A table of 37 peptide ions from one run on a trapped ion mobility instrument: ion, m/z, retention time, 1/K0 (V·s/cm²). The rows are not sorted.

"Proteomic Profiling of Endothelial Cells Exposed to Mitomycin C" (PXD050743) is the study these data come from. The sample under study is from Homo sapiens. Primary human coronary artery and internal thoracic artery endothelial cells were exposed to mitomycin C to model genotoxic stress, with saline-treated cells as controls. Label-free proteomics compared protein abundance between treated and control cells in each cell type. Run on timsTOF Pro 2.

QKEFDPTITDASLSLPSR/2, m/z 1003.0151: 38.7 min, 1/K0 1.162
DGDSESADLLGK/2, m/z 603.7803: 18.4 min, 1/K0 0.912
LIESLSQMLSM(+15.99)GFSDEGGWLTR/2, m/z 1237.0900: 62.1 min, 1/K0 1.332
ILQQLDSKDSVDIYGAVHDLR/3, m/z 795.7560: 41.8 min, 1/K0 1.072
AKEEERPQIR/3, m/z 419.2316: 6.7 min, 1/K0 0.751
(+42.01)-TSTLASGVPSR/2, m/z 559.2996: 32.4 min, 1/K0 0.913
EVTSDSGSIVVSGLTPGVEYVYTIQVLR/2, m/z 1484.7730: 60.8 min, 1/K0 1.410
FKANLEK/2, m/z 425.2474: 9.4 min, 1/K0 0.804
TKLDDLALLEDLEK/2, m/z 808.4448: 52.3 min, 1/K0 1.081
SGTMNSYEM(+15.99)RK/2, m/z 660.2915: 7.0 min, 1/K0 0.959
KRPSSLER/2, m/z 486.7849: 5.2 min, 1/K0 0.810
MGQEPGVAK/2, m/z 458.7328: 8.2 min, 1/K0 0.806
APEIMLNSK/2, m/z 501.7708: 20.6 min, 1/K0 0.842
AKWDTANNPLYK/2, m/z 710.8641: 21.1 min, 1/K0 0.997
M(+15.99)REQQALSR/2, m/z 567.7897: 6.2 min, 1/K0 0.905
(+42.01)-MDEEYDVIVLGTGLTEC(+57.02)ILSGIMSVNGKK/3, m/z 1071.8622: 64.4 min, 1/K0 1.278
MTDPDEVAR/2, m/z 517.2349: 11.1 min, 1/K0 0.859
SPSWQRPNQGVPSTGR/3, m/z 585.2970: 14.7 min, 1/K0 0.792
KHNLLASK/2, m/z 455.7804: 6.4 min, 1/K0 0.798
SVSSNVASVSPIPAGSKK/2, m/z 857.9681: 20.0 min, 1/K0 1.117
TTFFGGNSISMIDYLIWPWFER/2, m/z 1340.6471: 64.3 min, 1/K0 1.353
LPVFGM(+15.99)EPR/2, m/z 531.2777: 28.0 min, 1/K0 0.886
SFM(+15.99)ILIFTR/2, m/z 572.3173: 55.1 min, 1/K0 0.898
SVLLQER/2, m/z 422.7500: 15.8 min, 1/K0 0.788
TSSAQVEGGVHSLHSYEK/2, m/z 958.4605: 13.0 min, 1/K0 1.213
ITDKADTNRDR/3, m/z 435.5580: 5.4 min, 1/K0 0.762
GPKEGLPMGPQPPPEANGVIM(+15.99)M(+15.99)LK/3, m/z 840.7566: 46.0 min, 1/K0 1.035
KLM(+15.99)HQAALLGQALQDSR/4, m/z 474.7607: 23.7 min, 1/K0 0.837
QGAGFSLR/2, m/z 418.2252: 18.2 min, 1/K0 0.769
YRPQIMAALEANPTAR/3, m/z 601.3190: 35.0 min, 1/K0 0.885
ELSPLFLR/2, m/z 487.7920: 43.7 min, 1/K0 0.843
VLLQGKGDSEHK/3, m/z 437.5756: 7.5 min, 1/K0 0.746
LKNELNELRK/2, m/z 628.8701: 12.1 min, 1/K0 0.938
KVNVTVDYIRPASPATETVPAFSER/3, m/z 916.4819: 37.9 min, 1/K0 0.986
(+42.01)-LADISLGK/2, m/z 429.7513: 20.9 min, 1/K0 0.782
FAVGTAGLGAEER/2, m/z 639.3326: 25.8 min, 1/K0 0.973
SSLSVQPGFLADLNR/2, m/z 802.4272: 49.1 min, 1/K0 1.059